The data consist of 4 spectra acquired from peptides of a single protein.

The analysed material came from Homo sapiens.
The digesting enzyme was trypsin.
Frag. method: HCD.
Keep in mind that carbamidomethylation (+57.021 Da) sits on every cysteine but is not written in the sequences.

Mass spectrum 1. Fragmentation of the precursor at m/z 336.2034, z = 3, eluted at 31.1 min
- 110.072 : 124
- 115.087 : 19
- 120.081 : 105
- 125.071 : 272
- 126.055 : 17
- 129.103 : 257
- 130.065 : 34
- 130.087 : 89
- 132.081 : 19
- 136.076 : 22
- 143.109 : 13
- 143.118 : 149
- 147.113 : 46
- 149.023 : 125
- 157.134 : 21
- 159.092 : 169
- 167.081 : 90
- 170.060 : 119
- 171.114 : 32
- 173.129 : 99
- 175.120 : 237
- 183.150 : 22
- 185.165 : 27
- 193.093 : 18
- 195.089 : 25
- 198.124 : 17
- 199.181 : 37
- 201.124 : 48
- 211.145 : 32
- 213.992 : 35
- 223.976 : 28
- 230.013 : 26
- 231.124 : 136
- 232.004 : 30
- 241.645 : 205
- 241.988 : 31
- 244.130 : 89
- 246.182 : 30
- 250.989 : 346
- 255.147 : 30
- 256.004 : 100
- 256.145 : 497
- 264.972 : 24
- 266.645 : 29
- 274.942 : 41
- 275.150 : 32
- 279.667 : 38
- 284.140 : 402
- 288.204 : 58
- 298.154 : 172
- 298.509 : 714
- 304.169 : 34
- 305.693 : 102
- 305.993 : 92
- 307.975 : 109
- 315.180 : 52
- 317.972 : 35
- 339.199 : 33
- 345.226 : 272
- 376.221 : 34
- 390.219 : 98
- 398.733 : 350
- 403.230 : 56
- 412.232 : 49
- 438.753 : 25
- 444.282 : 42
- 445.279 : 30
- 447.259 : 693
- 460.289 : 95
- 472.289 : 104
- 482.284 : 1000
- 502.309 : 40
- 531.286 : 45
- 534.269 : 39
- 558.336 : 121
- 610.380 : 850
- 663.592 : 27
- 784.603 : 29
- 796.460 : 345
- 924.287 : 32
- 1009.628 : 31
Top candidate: IPWKHGLR
Confidence: high
Other possibilities: -
Assignments: 110.072 (imm. H), 143.118 (internal GL-CO), 159.092 (imm. W), 171.114 (internal GL), 175.120 (y1), 183.150 (a2), 195.089 (internal HG), 211.145 (b2), 241.645 (y4²⁺), 256.145 (internal PW-CO), 284.140 (internal PW), 288.204 (y2), 298.509 (y7³⁺), 305.693 (y5²⁺), 315.180 (internal WK), 345.226 (y3), 390.219 (y6-NH3²⁺), 398.733 (y6²⁺), 412.232 (internal PWK), 447.259 (y7²⁺), 482.284 (y4), 610.380 (y5), 796.460 (y6)

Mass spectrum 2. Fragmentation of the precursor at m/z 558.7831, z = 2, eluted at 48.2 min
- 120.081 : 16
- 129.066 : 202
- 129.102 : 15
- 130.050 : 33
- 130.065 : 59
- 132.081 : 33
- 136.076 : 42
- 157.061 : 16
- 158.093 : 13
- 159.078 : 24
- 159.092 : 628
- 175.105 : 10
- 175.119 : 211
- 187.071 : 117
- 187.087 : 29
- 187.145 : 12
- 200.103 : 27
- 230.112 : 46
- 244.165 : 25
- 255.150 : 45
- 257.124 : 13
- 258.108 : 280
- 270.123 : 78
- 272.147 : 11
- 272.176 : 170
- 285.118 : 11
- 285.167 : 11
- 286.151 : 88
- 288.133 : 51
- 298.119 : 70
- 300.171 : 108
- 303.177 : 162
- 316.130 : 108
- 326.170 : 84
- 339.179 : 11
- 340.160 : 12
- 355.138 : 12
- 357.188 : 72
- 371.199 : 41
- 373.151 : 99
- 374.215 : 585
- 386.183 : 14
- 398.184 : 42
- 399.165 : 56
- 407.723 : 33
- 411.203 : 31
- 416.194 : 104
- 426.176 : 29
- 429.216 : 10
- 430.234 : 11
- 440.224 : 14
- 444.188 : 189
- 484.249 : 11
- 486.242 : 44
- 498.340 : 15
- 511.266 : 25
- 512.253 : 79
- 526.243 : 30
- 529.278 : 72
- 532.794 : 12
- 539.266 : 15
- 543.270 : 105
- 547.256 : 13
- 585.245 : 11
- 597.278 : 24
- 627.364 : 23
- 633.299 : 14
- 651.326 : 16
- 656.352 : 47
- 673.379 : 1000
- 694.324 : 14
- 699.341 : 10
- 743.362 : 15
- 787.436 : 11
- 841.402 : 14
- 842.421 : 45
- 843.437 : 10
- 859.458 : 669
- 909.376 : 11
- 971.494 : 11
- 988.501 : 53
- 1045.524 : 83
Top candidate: AGQ[Deamidated]WLWAQR
Confidence: high
Other possibilities: -
Assignments: 129.066 (b2), 158.093 (y1-NH3), 159.078 (internal GQ[Deamidated]-CO), 159.092 (imm. W), 175.119 (y1), 187.071 (internal GQ[Deamidated]), 200.103 (internal AQ), 230.112 (a3), 258.108 (b3), 272.176 (internal WL-CO), 285.167 (y2-H2O), 286.151 (y2-NH3), 288.133 (internal Q[Deamidated]W-CO), 300.171 (internal WL), 303.177 (y2), 316.130 (internal Q[Deamidated]W), 357.188 (y3-NH3), 373.151 (internal GQ[Deamidated]W), 374.215 (y3), 386.183 (internal WAQ), 416.194 (a4), 426.176 (b4-H2O), 429.216 (internal Q[Deamidated]WL), 430.234 (y6²⁺), 444.188 (b4), 486.242 (y7-NH3²⁺), 539.266 (b5-H2O), 543.270 (y4-NH3), 656.352 (y5-NH3), 673.379 (y5), 859.458 (y6), 988.501 (y7), 1045.524 (y8)

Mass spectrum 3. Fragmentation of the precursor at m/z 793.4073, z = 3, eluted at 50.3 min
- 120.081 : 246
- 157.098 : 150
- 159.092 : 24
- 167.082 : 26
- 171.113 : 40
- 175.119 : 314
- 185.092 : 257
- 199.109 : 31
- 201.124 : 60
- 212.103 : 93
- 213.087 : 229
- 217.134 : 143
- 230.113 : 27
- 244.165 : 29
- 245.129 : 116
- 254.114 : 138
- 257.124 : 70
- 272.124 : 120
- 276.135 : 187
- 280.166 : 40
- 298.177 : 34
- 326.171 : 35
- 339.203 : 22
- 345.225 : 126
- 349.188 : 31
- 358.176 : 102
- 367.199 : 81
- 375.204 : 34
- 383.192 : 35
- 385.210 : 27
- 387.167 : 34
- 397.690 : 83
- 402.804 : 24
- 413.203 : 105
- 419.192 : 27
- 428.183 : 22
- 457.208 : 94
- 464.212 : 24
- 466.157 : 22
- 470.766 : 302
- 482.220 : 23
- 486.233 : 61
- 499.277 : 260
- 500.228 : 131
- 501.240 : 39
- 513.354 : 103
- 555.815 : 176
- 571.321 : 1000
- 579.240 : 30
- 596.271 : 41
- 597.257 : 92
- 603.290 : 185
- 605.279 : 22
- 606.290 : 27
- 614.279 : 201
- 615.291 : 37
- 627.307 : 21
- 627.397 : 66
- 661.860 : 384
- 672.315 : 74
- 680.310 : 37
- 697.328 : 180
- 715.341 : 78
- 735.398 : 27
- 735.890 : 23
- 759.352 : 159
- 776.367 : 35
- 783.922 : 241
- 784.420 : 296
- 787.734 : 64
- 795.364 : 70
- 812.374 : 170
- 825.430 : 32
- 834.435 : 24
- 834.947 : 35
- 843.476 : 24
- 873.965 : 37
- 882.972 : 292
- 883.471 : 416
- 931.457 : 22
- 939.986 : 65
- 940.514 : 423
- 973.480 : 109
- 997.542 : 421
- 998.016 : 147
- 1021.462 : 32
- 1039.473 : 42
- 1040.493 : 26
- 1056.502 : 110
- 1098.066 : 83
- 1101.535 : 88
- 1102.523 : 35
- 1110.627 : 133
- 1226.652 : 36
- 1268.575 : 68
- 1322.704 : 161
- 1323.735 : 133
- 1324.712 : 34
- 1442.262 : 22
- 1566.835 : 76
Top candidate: SPSLDNPTPFPN[Deamidated]LGPSENPLKR
Confidence: high
Other possibilities: -
Assignments: 120.081 (imm. F), 157.098 (a2), 167.082 (b2-H2O), 171.113 (internal LG), 175.119 (y1), 185.092 (b2), 199.109 (internal PT), 201.124 (internal SL), 212.103 (internal NP), 213.087 (internal PN[Deamidated]), 217.134 (internal PF-CO), 245.129 (internal PF), 254.114 (b3-H2O), 272.124 (b3), 280.166 (internal PSL-H2O), 298.177 (internal PSL), 326.171 (internal PN[Deamidated]L), 367.199 (b4-H2O), 383.192 (internal PN[Deamidated]LG), 385.210 (b4), 413.203 (internal PSLD), 457.208 (internal PFPN[Deamidated]), 470.766 (y8²⁺), 482.220 (b5-H2O), 499.277 (y9²⁺), 500.228 (b5), 513.354 (y4), 555.815 (y10²⁺), 596.271 (b6-H2O), 597.257 (b6-NH3), 614.279 (b6), 627.397 (y5), 661.860 (y12²⁺), 735.398 (y13²⁺), 783.922 (y14²⁺), 784.420 (y14²⁺ 13C), 787.734 (p-NH3³⁺), 795.364 (b8-NH3), 812.374 (b8), 825.430 (y15-H2O²⁺), 834.435 (y15²⁺), 843.476 (y7), 873.965 (y16-H2O²⁺), 882.972 (y16²⁺), 883.471 (y16²⁺ 13C), 939.986 (y17²⁺), 940.514 (y8), 997.542 (y9), 1039.473 (b10-NH3), 1056.502 (b10), 1110.627 (y10), 1268.575 (b12), 1322.704 (y12), 1566.835 (y14)

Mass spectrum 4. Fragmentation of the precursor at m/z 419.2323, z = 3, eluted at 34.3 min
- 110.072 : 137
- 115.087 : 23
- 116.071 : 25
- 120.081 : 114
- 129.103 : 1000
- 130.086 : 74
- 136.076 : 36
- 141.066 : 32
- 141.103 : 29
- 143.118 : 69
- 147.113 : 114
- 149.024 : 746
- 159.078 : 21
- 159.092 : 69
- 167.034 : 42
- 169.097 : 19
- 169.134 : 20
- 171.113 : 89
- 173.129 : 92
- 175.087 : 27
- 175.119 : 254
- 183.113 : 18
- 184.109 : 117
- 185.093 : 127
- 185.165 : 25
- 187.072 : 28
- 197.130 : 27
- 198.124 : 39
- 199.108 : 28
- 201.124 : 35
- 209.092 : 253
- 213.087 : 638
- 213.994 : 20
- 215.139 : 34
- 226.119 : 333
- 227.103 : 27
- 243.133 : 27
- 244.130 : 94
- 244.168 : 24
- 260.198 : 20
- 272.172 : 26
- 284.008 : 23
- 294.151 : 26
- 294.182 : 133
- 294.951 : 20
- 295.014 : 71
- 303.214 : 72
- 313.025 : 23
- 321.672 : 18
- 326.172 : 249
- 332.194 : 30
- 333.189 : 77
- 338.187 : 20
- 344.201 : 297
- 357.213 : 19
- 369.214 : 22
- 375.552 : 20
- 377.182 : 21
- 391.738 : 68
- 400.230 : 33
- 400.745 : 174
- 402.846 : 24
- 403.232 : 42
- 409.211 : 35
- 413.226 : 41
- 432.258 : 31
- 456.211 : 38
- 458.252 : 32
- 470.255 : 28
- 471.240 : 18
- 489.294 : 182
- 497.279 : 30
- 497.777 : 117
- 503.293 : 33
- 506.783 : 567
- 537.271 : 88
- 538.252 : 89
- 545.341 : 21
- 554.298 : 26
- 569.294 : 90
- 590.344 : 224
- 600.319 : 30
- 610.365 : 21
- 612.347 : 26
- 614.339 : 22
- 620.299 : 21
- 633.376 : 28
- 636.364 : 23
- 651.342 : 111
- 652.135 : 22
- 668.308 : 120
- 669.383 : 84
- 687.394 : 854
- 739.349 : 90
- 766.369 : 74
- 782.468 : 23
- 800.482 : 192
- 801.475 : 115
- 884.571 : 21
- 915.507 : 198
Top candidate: DKPDLPTWKR
Confidence: high
Other possibilities: -
Assignments: 159.092 (imm. W), 175.119 (y1), 226.119 (b2-H2O), 227.103 (b2-NH3), 244.130 (b2), 303.214 (y2), 326.172 (internal PDL), 344.201 (y5²⁺), 391.738 (y6-H2O²⁺), 400.745 (y6²⁺), 413.226 (p-H2O³⁺), 456.211 (b4), 489.294 (y3), 497.777 (y8-H2O²⁺), 506.783 (y8²⁺), 569.294 (b5), 590.344 (y4), 669.383 (y5-H2O), 687.394 (y5), 782.468 (y6-H2O), 800.482 (y6), 915.507 (y7)

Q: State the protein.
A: Interferon regulatory factor 3 (IRF3, Q14653).

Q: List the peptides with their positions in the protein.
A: IPWKHGLR (36-43), DKPDLPTWKR (69-78), SPSLDNPTPFPNLGPSENPLKR (173-194), AGQWLWAQR (277-285).

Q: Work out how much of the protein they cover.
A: The coverage comes to 49 of 427 residues, or 11%.